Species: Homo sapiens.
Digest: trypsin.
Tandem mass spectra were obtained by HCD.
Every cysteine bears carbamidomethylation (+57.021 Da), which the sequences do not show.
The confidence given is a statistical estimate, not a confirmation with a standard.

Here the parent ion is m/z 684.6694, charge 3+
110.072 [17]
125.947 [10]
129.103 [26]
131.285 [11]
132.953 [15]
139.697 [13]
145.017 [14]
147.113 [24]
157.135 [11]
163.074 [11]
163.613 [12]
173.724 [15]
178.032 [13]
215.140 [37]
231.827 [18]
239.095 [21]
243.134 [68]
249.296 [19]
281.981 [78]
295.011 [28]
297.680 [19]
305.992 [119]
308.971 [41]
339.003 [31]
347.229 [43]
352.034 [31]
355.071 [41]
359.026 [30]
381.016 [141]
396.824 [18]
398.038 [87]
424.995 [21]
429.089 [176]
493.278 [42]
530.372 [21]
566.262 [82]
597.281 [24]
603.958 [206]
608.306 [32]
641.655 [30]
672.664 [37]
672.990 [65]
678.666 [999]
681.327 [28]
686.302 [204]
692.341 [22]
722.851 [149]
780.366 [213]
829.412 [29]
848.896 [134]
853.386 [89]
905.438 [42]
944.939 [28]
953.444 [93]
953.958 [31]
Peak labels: 678.666 -> precursor-H2O(3+) | 780.366 -> y13(2+) | 603.958 -> y15(3+) | 722.851 -> y12(2+) | 848.896 -> y14(2+) | 953.444 -> b16(2+) | 853.386 -> b14(2+) | 566.262 -> y14(3+) | 243.134 -> b2 | 347.229 -> y3 | 493.278 -> b4 | 905.438 -> y15(2+) | 215.140 -> a2 | 608.306 -> b5 | 641.655 -> y16(3+) | 829.412 -> y7 | 944.939 -> b16-NH3(2+) | 129.103 -> y1-H2O | 147.113 -> y1 | 692.341 -> y6 | 110.072 -> H immonium
Best candidate: EILHN(+0.98)TEKEQHTEDTVK, 95%
Modified residues: deamidation on N5 | Chemical formula: C86H138N24O34 | Calculated mass: 2050.9807 Da | Share of listed intensity explained: 62% | Protein match: Leucine-rich repeat flightless-interacting protein 1 (LRRFIP1, Q32MZ4) | Organism: Homo sapiens | Residues the ladder does not order: T6-Q10, T12-D14, T15-V16